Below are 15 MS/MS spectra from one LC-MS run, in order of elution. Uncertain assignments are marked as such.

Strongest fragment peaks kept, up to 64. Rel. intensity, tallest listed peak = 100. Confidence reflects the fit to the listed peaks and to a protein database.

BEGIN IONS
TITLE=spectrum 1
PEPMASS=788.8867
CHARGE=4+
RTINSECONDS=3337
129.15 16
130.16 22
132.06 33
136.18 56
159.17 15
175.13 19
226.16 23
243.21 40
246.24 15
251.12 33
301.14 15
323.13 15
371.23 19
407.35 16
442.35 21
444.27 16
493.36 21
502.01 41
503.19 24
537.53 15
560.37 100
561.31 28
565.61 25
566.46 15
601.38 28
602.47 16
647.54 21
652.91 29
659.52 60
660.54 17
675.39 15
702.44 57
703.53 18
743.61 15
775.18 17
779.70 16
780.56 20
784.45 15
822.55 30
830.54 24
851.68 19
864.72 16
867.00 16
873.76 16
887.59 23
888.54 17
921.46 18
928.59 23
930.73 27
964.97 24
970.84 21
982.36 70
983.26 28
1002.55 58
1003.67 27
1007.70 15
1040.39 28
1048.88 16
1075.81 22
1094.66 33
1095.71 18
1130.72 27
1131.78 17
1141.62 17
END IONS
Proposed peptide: NQQALEMLKPHQEPTLYGAN[+0.9840]GQTSTTHR with an M+1 precursor (prob. 90%)
Fragment assignments: 136.18 is Imm-Y, 175.13 is y1+, 226.16 is b2-NH3+, 243.21 is b2+, 371.23 is b3+, 442.35 is b4+, 444.27 is y8++, 502.01 is y9++, 537.53 is y10++, 601.38 is y5+, 647.54 is y12++, 702.44 is y6+, 703.53 is y6+ isotope, 784.45 is prec-H2O++++, 830.54 is y7+, 864.72 is b15-H2O++, 873.76 is b15++, 887.59 is y8+, 888.54 is y8+ isotope, 928.59 is b8+, 970.84 is y26+++, 1002.55 is y9+, 1003.67 is y9+ isotope, 1040.39 is b18++, 1048.88 is y19++, 1075.81 is b19++, 1130.72 is y11+, 1131.78 is y11+ isotope

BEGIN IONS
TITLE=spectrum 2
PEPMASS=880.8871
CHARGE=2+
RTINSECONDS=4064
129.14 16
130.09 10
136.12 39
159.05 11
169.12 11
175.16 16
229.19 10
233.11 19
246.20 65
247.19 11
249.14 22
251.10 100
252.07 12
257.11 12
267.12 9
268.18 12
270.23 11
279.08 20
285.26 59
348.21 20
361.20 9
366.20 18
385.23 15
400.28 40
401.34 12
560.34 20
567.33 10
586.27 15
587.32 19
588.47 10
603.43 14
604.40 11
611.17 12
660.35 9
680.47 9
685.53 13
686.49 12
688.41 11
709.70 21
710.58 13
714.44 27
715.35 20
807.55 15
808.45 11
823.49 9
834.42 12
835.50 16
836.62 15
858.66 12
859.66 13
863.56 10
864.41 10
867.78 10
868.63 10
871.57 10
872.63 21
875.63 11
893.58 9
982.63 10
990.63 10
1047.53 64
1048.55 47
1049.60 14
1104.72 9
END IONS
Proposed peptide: FHDWQPDFTPEN[+0.9840]AR (prob. 99%)
Fragment assignments: 159.05 is Imm-W, 175.16 is y1+, 229.19 is y2-NH3+, 246.20 is y2+, 257.11 is a2+, 267.12 is b2-H2O+, 285.26 is b2+, 361.20 is y3+, 400.28 is b3+, 401.34 is b3+ isotope, 586.27 is b4+, 587.32 is y5+, 688.41 is y6+, 714.44 is b5+, 807.55 is y13++, 835.50 is y7+, 1047.53 is y9+, 1048.55 is y9+ isotope

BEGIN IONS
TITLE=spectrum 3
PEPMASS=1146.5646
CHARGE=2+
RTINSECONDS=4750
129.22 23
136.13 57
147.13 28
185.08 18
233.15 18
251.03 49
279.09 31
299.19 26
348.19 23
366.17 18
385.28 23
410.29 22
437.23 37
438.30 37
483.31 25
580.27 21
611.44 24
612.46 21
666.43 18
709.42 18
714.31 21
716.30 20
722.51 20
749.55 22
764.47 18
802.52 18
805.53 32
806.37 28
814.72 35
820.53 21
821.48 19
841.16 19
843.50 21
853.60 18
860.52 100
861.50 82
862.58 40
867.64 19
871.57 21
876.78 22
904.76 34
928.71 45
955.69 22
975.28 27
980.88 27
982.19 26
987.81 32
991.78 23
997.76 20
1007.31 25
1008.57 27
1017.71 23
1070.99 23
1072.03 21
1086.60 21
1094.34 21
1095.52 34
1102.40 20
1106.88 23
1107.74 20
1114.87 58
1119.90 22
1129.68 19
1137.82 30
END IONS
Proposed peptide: LANALQNAGESQSFPPYN[+0.9840]IEK (prob. 50%); LANALQNAGESQSFPPYNIEK with an M+1 precursor (prob. 25%); LANALQN[+0.9840]AGESQSFPPYNIEK (prob. 5%); something else (prob. 20%)
Fragment assignments for the first candidate: 129.22 is y1-H2O+, 136.13 is Imm-Y, 147.13 is y1+, 185.08 is b2+, 299.19 is b3+, 483.31 is b5+, 611.44 is b6+, 764.47 is y6+, 853.60 is b9+, 861.50 is y7+, 862.58 is y7+ isotope, 997.76 is y18++, 1008.57 is y8+, 1095.52 is y9+, 1137.82 is prec-H2O++

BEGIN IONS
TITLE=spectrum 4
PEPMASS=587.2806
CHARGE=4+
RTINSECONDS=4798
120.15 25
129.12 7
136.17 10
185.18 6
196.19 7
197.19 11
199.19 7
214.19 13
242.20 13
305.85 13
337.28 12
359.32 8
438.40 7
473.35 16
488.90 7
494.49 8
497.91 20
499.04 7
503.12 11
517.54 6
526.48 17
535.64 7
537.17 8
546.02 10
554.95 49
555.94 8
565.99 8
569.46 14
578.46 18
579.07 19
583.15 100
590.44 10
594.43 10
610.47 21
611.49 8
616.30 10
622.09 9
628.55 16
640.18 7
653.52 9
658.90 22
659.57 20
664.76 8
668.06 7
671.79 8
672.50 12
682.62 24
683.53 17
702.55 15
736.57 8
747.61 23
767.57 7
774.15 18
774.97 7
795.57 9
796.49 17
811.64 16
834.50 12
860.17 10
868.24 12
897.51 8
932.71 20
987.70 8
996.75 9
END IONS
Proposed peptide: QLLQELQESFGGPTGEHNSPR + a sodium ion in place of a proton (+21.982 Da) (site open) (prob. 90%)
Fragment assignments: 120.15 is Imm-F, 214.19 is a2+, 242.20 is b2+, 305.85 is y5++, 337.28 is b3-H2O+, 359.32 is y3+, 473.35 is y4+, 497.91 is y9++, 517.54 is y10-H2O++, 526.48 is y10++, 554.95 is y11++, 583.15 is prec-H2O++++, 594.43 is b5-H2O+, 610.47 is y5+, 611.49 is y5+ isotope, 628.55 is y12++, 668.06 is b12-H2O++, 671.79 is y13++, 702.55 is y19+++, 747.61 is y14++, 795.57 is b15-H2O++, 796.49 is y7+, 811.64 is y15++, 868.24 is y16++, 897.51 is y8+, 932.71 is y17++, 996.75 is y18++

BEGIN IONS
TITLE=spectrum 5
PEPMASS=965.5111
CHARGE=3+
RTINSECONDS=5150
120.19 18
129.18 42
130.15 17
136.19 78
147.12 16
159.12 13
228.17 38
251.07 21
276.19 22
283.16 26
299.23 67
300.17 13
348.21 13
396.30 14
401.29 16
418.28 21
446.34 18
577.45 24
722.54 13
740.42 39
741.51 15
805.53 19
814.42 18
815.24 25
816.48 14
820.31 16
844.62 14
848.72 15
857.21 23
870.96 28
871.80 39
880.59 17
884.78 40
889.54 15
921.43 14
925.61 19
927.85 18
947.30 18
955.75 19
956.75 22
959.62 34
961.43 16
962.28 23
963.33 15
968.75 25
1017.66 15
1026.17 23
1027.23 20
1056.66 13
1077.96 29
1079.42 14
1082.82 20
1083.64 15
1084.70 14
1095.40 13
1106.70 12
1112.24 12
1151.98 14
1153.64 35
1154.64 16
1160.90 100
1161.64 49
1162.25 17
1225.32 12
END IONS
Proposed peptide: INAFKPTADRPFVLGLPTGGTPMTTYK with an M+1 precursor (prob. 85%); something else (prob. 15%)
Fragment assignments: 120.19 is Imm-F, 129.18 is y1-H2O+, 136.19 is Imm-Y, 147.12 is y1+, 228.17 is b2+, 299.23 is b3+, 418.28 is a4+, 446.34 is b4+, 577.45 is y11++, 740.42 is y6+, 741.51 is y6+ isotope, 805.53 is b15-H2O++, 814.42 is b15++, 870.96 is b16++, 927.85 is y26+++, 959.62 is prec-H2O+++, 968.75 is y18++, 1026.17 is y19++, 1056.66 is y10+, 1077.96 is b21++, 1112.24 is y21++, 1153.64 is y11+, 1154.64 is y11+ isotope, 1160.90 is y22++

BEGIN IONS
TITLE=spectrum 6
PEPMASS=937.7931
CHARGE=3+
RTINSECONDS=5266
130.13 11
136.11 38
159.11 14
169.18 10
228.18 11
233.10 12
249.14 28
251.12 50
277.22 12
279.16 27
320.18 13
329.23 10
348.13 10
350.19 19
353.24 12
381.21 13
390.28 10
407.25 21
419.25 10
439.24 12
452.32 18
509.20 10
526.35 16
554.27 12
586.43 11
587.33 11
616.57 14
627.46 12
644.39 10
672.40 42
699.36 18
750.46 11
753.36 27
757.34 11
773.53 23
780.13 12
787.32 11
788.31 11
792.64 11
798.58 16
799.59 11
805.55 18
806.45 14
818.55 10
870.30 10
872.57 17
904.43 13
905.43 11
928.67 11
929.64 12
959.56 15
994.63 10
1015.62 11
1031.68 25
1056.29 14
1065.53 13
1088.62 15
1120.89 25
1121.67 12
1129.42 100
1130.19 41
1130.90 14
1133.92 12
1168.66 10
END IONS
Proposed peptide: DYAGFPVGGQFLVSENPDVVN[+0.9840]HHLAK (prob. 20%); DYAGFPVGGQFLVSEN[+0.9840]PDVVNHHLAK (prob. 20%); DYAGFPVGGQ[+0.9840]FLVSENPDVVNHHLAK (prob. 15%); something else (prob. 45%)
Fragment assignments for the first candidate: 130.13 is y1-NH3+, 136.11 is Imm-Y, 251.12 is a2+, 279.16 is b2+, 350.19 is b3+, 407.25 is b4+, 554.27 is b5+, 750.46 is b7+, 1015.62 is y9-H2O+, 1031.68 is y19++, 1129.42 is y21++

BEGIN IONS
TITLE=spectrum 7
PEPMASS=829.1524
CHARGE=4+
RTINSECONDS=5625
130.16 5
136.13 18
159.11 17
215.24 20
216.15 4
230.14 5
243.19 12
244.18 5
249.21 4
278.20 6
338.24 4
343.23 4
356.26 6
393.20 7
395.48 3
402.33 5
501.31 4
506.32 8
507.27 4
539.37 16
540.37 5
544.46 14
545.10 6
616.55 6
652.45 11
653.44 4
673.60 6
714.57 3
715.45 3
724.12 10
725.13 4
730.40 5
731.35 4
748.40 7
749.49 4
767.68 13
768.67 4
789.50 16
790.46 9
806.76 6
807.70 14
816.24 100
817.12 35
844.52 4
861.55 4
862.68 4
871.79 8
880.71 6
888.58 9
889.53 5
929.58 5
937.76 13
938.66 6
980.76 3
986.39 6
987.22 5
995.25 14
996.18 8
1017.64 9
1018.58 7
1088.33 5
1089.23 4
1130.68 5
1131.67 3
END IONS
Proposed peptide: EILYNDIYNWDNEPSTNTLEVHIHNLR with an M+1 precursor (prob. 55%); EILYNDIYNWDNEPSTN[+0.9840]TLEVHIHNLR (prob. 15%); EILYNDIYNWDN[+0.9840]EPSTNTLEVHIHNLR (prob. 10%); EILYNDIYN[+0.9840]WDNEPSTNTLEVHIHNLR (prob. 5%); something else (prob. 15%)
Fragment assignments for the first candidate: 136.13 is Imm-Y, 159.11 is Imm-W, 215.24 is a2+, 243.19 is b2+, 338.24 is b3-H2O+, 356.26 is b3+, 402.33 is y3+, 501.31 is b4-H2O+, 506.32 is y13-H2O+++ or y13-NH3+++, 539.37 is y4+, 540.37 is y4+ isotope, 544.46 is y14+++, 652.45 is y5+, 653.44 is y5+ isotope, 724.12 is y12++, 730.40 is b6-H2O+, 748.40 is b6+, 749.49 is b6+ isotope, 767.68 is y13++, 789.50 is y6+, 790.46 is y6+ isotope, 816.24 is y14++, 844.52 is b7-NH3+, 861.55 is b7+, 880.71 is y15++, 888.58 is y7+, 889.53 is y7+ isotope, 937.76 is y16++, 995.25 is y17++, 1017.64 is y8+, 1018.58 is y8+ isotope, 1088.33 is y18++, 1130.68 is y9+, 1131.67 is y9+ isotope

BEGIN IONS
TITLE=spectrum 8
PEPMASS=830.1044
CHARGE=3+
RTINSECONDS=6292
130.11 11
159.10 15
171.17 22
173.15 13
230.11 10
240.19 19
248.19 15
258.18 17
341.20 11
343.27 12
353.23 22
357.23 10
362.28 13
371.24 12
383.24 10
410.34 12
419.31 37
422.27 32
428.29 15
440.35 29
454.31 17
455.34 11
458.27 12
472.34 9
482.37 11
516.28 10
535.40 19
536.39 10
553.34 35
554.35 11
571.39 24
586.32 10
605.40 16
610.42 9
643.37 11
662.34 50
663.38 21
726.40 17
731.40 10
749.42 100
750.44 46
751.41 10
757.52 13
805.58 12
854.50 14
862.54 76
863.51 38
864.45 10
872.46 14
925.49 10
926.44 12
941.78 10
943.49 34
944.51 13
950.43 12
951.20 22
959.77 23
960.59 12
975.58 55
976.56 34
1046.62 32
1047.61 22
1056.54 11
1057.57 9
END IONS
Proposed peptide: AAAQLVNPGESVVINCGSTAFLLGR with an M+1 precursor (prob. 50%); AAAQLVNPGESVVIN[+0.9840]CGSTAFLLGR (prob. 5%); something else (prob. 45%)
Fragment assignments for the first candidate: 173.15 is y3++, 440.35 is y4-H2O+, 458.27 is y4+, 605.40 is y5+

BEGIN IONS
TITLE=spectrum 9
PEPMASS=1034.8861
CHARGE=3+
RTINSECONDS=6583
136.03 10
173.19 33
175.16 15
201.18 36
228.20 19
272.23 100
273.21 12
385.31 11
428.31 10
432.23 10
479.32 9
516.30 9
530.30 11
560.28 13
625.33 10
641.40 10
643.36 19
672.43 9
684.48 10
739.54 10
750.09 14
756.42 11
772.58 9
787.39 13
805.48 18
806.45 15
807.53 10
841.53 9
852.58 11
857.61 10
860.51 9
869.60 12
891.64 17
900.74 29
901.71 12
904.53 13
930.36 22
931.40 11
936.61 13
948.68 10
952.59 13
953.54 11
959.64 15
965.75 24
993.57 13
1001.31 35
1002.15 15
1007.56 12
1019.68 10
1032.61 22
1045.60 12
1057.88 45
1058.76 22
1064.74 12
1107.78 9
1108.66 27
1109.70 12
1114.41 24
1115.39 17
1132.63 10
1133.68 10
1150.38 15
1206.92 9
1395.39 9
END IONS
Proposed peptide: TVINFDNAIIAAGSRPIQ[+0.9840]LPFIPHEDPR (prob. 50%); TVINFDN[+0.9840]AIIAAGSRPIQLPFIPHEDPR (prob. 25%); TVINFDNAIIAAGSRPIQLPFIPHEDPR with an M+1 precursor (prob. 10%); something else (prob. 15%)
Fragment assignments for the first candidate: 173.19 is a2+, 175.16 is y1+, 201.18 is b2+, 272.23 is y2+, 428.31 is b4+, 432.23 is y7++, 516.30 is y4+, 672.43 is b6-H2O+, 772.58 is b15++, 787.39 is b7-NH3+, 805.48 is y22+++, 1001.31 is y27+++ or y18++, 1057.88 is y19++, 1107.78 is y9+, 1150.38 is y21++, 1395.39 is y25++

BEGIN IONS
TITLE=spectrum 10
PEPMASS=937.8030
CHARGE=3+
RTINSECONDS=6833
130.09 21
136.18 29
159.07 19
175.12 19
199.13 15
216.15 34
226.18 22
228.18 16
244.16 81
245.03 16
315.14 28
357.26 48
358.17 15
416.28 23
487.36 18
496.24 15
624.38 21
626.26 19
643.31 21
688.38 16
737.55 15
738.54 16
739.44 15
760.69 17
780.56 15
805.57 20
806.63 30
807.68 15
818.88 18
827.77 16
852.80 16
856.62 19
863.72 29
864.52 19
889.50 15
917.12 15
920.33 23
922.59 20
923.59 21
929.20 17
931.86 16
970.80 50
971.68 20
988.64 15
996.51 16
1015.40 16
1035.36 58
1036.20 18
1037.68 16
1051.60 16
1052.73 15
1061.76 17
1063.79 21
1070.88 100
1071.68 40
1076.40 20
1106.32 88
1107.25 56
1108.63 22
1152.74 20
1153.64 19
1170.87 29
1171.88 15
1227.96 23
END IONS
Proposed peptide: NELNEAAETLAN[+0.9840]FLKDDANIHAIQR (prob. 30%); NELNEAAETLANFLKDDAN[+0.9840]IHAIQR (prob. 25%); NELN[+0.9840]EAAETLANFLKDDANIHAIQR (prob. 15%); NELNEAAETLANFLKDDANIHAIQR with an M+1 precursor (prob. 10%); something else (prob. 20%)
Fragment assignments for the first candidate: 175.12 is y1+, 216.15 is a2+, 226.18 is b2-H2O+, 244.16 is b2+, 357.26 is b3+, 358.17 is b3+ isotope, 416.28 is y3+, 487.36 is y4+, 624.38 is y5+, 737.55 is y6+, 922.59 is y8+, 931.86 is prec-H2O+++, 970.80 is y17++, 1035.36 is y18++, 1037.68 is y9+, 1070.88 is y19++, 1106.32 is y20++, 1152.74 is y10+

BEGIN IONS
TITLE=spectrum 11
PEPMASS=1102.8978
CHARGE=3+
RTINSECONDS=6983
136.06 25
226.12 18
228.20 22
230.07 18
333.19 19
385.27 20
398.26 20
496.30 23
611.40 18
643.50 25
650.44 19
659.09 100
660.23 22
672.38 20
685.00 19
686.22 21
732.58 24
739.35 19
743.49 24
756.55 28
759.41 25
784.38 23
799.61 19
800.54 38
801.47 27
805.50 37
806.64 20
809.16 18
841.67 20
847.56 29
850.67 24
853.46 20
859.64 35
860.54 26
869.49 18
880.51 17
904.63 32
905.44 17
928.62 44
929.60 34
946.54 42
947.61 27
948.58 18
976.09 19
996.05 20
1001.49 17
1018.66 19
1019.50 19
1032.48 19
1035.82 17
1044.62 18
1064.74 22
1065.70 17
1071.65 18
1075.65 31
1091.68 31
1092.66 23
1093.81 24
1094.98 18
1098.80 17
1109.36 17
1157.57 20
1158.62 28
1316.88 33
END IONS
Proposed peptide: FLDEKGQQPNPDFVLN[+0.9840]FPQYQGASILLAR (prob. 35%); FLDEKGQQPN[+0.9840]PDFVLNFPQYQGASILLAR (prob. 30%); FLDEKGQQ[+0.9840]PNPDFVLNFPQYQGASILLAR (prob. 5%); FLDEKGQ[+0.9840]QPNPDFVLNFPQYQGASILLAR (prob. 5%); something else (prob. 25%)
Fragment assignments for the first candidate: 136.06 is Imm-Y, 228.20 is y2-H2O+, 659.09 is y12++, 672.38 is b6-H2O+ or y6+, 732.58 is y13++, 743.49 is y7+, 799.61 is b14-H2O++, 800.54 is y8+, 928.62 is y9+, 946.54 is b8+, 947.61 is b8+ isotope, 996.05 is b17++, 1044.62 is b18++, 1075.65 is y19++, 1091.68 is y10+, 1092.66 is y10+ isotope, 1157.57 is b10+, 1316.88 is y12+

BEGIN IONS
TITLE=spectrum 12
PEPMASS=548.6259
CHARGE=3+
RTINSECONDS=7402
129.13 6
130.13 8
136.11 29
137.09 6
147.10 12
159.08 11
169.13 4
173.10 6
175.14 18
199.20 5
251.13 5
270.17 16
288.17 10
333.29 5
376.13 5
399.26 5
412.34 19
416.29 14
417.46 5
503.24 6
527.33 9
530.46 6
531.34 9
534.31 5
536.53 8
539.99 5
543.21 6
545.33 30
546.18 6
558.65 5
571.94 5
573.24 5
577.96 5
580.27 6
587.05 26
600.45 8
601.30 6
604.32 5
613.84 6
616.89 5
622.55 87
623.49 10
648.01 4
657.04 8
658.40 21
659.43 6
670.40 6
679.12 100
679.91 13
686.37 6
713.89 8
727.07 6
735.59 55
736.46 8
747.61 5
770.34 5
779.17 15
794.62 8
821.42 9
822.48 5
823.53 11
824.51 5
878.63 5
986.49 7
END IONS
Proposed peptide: SSLLATLDYLEQLR plus a sodium ion in place of a proton (+21.982 Da), site not determined (prob. 90%)
Fragment assignments: 136.11 is Imm-Y, 147.10 is a2+, 175.14 is y1+ or b2+, 270.17 is b3-H2O+ or y2-H2O+, 288.17 is b3+ or y2+, 399.26 is y3-NH3+, 412.34 is b8++, 416.29 is y3+, 417.46 is y3+ isotope, 527.33 is y4-H2O+ or y8-H2O++, 536.53 is y8++, 545.33 is y4+, 546.18 is y4+ isotope, 573.24 is b6+, 587.05 is y9++, 622.55 is y10++, 658.40 is y5+, 659.43 is y5+ isotope, 679.12 is y11++ or b12++, 686.37 is b7+, 735.59 is y12++ or b13++, 779.17 is y13++, 821.42 is y6+, 822.48 is y6+ isotope, 823.53 is b8+, 824.51 is b8+ isotope, 986.49 is b9+

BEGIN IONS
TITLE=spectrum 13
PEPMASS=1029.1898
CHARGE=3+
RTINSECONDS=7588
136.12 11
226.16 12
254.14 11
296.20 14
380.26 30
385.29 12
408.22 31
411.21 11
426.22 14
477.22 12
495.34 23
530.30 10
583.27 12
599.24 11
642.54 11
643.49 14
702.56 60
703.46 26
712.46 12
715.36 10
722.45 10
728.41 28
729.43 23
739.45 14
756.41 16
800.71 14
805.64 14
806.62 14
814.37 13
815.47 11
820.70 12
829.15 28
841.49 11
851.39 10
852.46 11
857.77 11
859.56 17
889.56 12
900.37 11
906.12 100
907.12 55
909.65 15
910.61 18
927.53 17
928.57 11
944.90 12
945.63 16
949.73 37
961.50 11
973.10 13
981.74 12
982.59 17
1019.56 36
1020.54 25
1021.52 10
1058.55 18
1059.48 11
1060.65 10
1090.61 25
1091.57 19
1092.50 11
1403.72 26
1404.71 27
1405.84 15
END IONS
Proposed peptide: LATMSNPVLM[+15.9949]LSPGPGVPSEAGCMPELLTR with an M+1 precursor (prob. 70%); LATMSNPVLMLSP[+15.9949]GPGVPSEAGCMPELLTR with an M+1 precursor (prob. 10%); something else (prob. 20%)
Fragment assignments for the first candidate: 702.56 is y13++, 715.36 is b7+, 728.41 is y6+, 814.37 is b8+, 829.15 is y16++, 841.49 is b17++ or y7-H2O+, 857.77 is y17++, 859.56 is y7+, 906.12 is y18++, 927.53 is b9+, 928.57 is b9+ isotope, 949.73 is y19++, 1019.56 is y9+, 1020.54 is y9+ isotope, 1090.61 is y10+, 1091.57 is y10+ isotope, 1403.72 is y13+

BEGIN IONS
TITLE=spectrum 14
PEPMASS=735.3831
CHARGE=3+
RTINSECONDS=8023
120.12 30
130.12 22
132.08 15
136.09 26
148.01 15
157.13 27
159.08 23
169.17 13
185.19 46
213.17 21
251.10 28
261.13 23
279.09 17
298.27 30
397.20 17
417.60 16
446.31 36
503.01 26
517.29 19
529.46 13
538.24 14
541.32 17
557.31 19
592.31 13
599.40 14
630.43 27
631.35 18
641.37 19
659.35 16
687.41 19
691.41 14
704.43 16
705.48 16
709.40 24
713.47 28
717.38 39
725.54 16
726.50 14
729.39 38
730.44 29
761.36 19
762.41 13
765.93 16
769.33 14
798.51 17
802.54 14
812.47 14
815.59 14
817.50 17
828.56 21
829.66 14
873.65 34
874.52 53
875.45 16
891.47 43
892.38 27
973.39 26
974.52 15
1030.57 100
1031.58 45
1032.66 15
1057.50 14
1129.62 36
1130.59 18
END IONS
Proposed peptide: QQSFTIEGLAVGVIRN[+0.9840]GDWL (prob. 90%)
Fragment assignments: 120.12 is Imm-F, 132.08 is y1+, 159.08 is Imm-W, 446.31 is b8++, 529.46 is b10-H2O++, 538.24 is b10++, 592.31 is b5+, 687.41 is b6-H2O+, 713.47 is b14-H2O++, 729.39 is prec-H2O+++, 761.36 is y6+, 874.52 is y7+, 875.45 is y7+ isotope, 891.47 is b8+, 892.38 is b8+ isotope, 1030.57 is y9+, 1031.58 is y9+ isotope, 1129.62 is y10+, 1130.59 is y10+ isotope

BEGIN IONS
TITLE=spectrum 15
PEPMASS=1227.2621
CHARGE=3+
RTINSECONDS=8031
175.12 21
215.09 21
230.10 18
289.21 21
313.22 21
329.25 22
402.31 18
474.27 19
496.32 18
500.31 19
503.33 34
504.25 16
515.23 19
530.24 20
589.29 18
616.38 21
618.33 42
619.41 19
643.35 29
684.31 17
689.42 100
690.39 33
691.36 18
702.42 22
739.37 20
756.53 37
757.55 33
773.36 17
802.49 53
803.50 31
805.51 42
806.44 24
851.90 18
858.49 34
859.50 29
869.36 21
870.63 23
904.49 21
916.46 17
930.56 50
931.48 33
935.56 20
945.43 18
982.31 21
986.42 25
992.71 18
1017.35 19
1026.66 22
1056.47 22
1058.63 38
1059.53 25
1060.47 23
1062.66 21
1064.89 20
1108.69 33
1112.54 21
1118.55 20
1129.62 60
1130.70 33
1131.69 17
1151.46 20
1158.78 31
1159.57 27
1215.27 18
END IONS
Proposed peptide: ELPSQFGVGNTLNLQLNDEDFSMAQQIADTINR with an M+1 precursor (prob. 80%); something else (prob. 20%)
Fragment assignments: 175.12 is y1+, 289.21 is y2+, 402.31 is y3+, 503.33 is y4+, 618.33 is y5+, 619.41 is y5+ isotope, 684.31 is b6-H2O+, 689.42 is y6+, 690.39 is y6+ isotope, 702.42 is b6+, 802.49 is y7+, 803.50 is y7+ isotope, 805.51 is y14++, 858.49 is b8+, 904.49 is b17-H2O++, 930.56 is y8+, 931.48 is y8+ isotope, 1026.66 is b19-H2O++, 1058.63 is y9+, 1059.53 is y9+ isotope, 1112.54 is b11-H2O+ or y10-NH3+, 1129.62 is y10+

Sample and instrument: Enzyme: trypsin. Acquired on Orbitrap Fusion with HCD. Low-resolution MS/MS; allow 0.5 m/z on fragment masses.